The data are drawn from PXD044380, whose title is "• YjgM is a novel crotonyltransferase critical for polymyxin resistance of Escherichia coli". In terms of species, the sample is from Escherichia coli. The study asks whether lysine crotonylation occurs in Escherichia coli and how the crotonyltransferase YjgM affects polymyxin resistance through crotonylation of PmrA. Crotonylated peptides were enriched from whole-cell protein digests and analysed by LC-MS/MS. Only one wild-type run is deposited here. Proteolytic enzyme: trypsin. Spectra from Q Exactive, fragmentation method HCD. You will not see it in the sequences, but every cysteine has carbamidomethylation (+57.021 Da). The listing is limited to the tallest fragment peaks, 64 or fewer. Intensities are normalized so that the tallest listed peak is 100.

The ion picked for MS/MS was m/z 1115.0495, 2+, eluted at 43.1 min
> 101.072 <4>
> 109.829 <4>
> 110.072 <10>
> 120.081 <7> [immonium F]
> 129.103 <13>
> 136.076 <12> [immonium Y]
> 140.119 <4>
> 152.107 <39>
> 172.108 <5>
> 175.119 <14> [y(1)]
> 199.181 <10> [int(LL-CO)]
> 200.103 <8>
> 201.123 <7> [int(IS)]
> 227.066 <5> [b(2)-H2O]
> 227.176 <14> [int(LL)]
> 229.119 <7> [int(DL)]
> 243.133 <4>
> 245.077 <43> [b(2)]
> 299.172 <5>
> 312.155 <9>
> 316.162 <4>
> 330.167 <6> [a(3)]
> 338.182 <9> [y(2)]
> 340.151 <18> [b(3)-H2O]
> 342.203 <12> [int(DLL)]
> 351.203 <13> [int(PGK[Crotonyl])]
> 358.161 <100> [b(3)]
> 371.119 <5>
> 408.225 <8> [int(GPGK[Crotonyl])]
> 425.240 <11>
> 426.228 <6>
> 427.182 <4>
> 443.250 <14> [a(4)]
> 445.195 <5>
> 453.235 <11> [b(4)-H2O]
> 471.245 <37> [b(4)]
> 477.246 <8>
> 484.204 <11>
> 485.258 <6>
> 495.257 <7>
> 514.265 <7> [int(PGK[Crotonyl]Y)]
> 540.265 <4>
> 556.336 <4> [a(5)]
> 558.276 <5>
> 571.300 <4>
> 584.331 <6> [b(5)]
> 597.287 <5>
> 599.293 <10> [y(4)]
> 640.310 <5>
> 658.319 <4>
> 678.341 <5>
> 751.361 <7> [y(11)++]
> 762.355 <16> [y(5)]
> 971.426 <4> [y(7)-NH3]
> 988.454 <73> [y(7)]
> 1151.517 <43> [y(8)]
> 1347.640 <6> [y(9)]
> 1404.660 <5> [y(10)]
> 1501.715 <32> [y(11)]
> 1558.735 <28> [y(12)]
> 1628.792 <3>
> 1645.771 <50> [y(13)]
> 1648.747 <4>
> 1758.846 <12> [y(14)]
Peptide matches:
1. EDLLISGPGK[Crotonyl]YPEYNFYR (confidence 0.99)
Modifications: crotonylation on K10
Elemental formula: C105H149N23O31
Mass error: +2.4 ppm
Matched intensity: 76%
Cleavages seen: 14 of 17
Protein: NADH-quinone oxidoreductase subunit I (nuoI, P0AFD8)
Protein positions: 135-152
Residues the ladder does not order: E1-D2, P12-E13, N15-F16